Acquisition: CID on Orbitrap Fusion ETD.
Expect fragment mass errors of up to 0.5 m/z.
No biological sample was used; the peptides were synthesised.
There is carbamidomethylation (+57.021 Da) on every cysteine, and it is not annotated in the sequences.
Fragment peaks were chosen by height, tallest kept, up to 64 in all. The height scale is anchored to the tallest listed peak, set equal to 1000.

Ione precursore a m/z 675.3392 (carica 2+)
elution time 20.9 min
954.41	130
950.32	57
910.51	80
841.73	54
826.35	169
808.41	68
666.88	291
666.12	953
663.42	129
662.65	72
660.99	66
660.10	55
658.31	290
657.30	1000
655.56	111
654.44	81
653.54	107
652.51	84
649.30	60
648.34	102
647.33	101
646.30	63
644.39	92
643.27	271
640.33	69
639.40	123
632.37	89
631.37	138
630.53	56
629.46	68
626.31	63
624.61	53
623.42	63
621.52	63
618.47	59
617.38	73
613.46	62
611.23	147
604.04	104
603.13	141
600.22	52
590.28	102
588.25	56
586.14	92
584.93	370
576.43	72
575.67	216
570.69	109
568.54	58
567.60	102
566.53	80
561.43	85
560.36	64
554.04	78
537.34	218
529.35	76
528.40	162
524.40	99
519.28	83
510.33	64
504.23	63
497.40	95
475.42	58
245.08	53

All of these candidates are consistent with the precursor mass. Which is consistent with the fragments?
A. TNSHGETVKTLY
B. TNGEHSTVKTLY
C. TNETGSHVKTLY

Choice A, TNSHGETVKTLY.

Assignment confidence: almost certain
Peaks accounted for: 623.42 (y(5)) | 910.51 (y(8)) | 497.40 (b(5)) | 626.31 (b(6)) | 826.35 (b(8)) | 954.41 (b(9)) | 528.40 (b(10)^2) | 584.93 (b(11)^2) | 808.41 (b(8)-H2O) | 524.40 (y(4) or y(9)^2) | 666.12 (precursor-H2O^2)